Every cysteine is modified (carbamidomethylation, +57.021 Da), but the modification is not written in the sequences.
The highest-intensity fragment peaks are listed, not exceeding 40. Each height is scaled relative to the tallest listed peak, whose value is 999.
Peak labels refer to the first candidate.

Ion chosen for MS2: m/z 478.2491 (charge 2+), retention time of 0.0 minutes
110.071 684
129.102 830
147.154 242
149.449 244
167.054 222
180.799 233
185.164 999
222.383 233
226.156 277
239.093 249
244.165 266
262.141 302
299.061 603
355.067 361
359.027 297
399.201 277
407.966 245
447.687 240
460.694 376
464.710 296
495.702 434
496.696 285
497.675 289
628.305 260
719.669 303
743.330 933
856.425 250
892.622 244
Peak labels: 262.141 [y2] | 399.201 [y3] | 628.305 [y5] | 743.330 [y6] | 856.425 [y7] | 129.102 [y1-H2O] | 185.164 [a2] | 110.071 [immonium H]
Likeliest peptide: VLDTQHDK
Match confidence: 0.90
Modified residues: none; Elemental formula: C40H66N12O15; Precursor mass error: +6.9 ppm; Measured neutral mass: 954.484 Da; Stretches of unproven order: T4-Q5, D7-K8

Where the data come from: Enzymatic digestion was performed using trypsin. The measurements used Q Exactive as the mass spectrometer and HCD for fragmentation.